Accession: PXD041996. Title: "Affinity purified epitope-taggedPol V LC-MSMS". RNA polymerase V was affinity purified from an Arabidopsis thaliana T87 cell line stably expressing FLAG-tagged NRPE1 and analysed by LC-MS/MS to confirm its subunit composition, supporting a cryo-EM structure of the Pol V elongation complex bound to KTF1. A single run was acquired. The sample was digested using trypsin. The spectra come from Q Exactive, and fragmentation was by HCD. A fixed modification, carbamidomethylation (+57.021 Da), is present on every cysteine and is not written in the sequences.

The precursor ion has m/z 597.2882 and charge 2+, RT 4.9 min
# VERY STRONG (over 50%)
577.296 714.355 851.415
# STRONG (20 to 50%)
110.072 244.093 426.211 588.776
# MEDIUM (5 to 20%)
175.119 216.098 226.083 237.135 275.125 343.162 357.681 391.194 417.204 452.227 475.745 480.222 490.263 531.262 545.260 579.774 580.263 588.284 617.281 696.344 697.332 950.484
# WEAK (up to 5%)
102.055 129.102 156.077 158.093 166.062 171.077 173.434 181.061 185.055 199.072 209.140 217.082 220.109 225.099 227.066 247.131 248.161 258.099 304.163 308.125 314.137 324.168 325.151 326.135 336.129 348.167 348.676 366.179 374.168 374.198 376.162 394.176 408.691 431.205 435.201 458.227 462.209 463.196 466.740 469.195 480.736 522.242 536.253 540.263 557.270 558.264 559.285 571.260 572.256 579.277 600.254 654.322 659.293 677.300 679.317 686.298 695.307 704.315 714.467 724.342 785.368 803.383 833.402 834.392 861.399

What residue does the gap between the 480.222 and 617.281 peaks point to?
Gap: 137.059 | Match: histidine (H) | Residue mass: 137.059

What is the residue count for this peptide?
The peptide is 10 residues long.

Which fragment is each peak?
175.119 = y1+, 304.163 = y2+, 391.194 = y3+, 490.263 = y4+, 577.296 = y5+, 714.355 = y6+, 357.681 = y6++, 851.415 = y7+, 426.211 = y7++, 950.484 = y8+, 475.745 = y8++, 540.263 = y9++, 244.093 = b2+, 343.162 = b3+, 480.222 = b4+, 617.281 = b5+, 704.315 = b6+, 803.383 = b7+, 158.093 = y1-NH3+, 374.168 = y3-NH3+, 559.285 = y5-H2O+, 696.344 = y6-H2O+, 697.332 = y6-NH3+, 348.676 = y6-H2O++, 833.402 = y7-H2O+, 834.392 = y7-NH3+, 417.204 = y7-H2O++, 466.740 = y8-H2O++, 531.262 = y9-H2O++, 226.083 = b2-H2O+, 227.066 = b2-NH3+, 325.151 = b3-H2O+, 326.135 = b3-NH3+, 462.209 = b4-H2O+, 463.196 = b4-NH3+, 600.254 = b5-NH3+, 686.298 = b6-H2O+, 785.368 = b7-H2O+, 216.098 = a2+, 452.227 = a4+, 588.284 = p-H2O++, 588.776 = p-NH3++, 199.072 = internal SE-H2O, 209.140 = internal VH-CO, 217.082 = internal SE, 225.099 = internal HS, 237.135 = internal VH, 247.131 = internal HH-CO, 275.125 = internal HH, 324.168 = internal HSV, 348.167 = internal EVH-H2O, 366.179 = internal EVH, 374.198 = internal VHH, 102.055 = immonium E, 110.072 = immonium H

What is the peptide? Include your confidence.
#1 NEVHHSVSER (secure, 99%)